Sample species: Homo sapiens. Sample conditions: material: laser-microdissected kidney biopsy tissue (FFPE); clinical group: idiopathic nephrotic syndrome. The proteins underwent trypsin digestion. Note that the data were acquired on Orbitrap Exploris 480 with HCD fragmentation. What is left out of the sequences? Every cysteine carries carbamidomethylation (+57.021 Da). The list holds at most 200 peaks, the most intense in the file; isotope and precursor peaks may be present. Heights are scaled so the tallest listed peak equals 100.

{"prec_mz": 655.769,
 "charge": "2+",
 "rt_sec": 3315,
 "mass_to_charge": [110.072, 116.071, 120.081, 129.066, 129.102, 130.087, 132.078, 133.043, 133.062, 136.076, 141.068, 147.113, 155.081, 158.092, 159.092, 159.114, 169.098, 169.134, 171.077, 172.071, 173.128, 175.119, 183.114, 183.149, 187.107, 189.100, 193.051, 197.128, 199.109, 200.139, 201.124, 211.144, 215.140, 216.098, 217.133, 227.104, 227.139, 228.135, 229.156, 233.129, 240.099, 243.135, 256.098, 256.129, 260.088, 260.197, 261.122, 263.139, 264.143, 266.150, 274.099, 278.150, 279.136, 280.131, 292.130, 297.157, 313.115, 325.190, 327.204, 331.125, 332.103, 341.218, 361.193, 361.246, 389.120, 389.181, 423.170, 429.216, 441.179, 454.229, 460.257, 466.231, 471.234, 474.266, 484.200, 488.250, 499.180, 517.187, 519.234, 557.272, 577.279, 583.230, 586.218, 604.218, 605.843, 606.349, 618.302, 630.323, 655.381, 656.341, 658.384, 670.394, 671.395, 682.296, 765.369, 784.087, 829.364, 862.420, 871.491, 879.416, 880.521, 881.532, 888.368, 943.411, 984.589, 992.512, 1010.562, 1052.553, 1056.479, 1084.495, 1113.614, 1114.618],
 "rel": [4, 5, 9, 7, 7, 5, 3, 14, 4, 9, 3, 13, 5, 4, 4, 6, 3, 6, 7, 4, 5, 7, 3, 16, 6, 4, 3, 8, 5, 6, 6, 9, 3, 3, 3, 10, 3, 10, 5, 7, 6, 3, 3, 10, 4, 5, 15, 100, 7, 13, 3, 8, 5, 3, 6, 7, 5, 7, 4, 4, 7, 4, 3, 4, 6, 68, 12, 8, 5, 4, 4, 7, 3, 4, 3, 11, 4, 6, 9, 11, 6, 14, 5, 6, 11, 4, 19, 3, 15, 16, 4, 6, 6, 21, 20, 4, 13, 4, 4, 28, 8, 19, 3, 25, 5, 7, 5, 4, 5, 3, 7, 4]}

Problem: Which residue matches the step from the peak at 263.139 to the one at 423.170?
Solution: The spacing comes out at 160.031. That corresponds to cysteine (C) with carbamidomethylation, residue mass 160.031.

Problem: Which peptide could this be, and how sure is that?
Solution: AGSDGESIGNCPF (secure, 99%)

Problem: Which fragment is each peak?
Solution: immonium F at 120.08, b2 at 129.07, immonium C(cam) at 133.04, b3 at 216.10, y2 at 263.14, y2 M+1 at 264.14, b4-H2O at 313.12, b4 at 331.13, y3 at 423.17, b6-H2O at 499.18, b6 at 517.19, b7 at 604.22, b10 at 888.37

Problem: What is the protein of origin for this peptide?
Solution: Chloride intracellular channel protein 4 (CLIC4, Q9Y696), residues 25 to 37 (other genes whose proteins hold it: 1).

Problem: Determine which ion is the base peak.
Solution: You are looking at y2 at m/z 263.139, which corresponds to the last 2 residues (PF), charge 1+.